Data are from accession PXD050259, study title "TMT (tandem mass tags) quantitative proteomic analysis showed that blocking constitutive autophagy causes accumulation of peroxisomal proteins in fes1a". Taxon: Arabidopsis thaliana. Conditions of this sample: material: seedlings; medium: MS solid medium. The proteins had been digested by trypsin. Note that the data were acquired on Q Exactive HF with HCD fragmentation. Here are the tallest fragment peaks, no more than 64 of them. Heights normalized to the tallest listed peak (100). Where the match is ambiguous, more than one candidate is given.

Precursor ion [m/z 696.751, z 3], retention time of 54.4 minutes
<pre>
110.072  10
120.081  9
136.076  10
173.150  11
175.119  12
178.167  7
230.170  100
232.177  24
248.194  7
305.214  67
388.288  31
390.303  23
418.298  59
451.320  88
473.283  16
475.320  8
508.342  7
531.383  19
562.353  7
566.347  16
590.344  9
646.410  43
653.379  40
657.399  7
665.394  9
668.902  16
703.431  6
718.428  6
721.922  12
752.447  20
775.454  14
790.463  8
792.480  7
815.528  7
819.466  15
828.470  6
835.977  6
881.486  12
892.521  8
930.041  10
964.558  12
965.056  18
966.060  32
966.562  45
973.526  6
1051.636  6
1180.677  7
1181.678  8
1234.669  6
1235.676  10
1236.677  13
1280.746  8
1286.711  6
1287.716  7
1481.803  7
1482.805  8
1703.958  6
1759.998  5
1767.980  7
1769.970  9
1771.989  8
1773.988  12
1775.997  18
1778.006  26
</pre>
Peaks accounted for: 451.320 y1 +K[TMTpro], 566.347 y2 +D, 653.379 y3 +S, 752.447 y4 +V, 881.486 y5 +E, 657.399 y6++ +K[TMTpro], 721.922 y7++ +E, 835.977 y9++ +LD, 418.298 b1 +[TMTpro]-L, 531.383 b2 +L, 646.410 b3 +D, 775.454 b4 +E, 668.902 b6++ +K[TMTpro]E, 819.466 b9++ +VSD, 390.303 a1, 790.463 int. LDEK[TMTpro], 305.214 cleaved tag
Best candidate: [TMTpro]-LLDEK[TMTpro]EVSDK[TMTpro] (99%)
Cleavages seen: 9 of 9
Measured neutral mass: 2087.231 Da
Order not fixed by the main ion series: none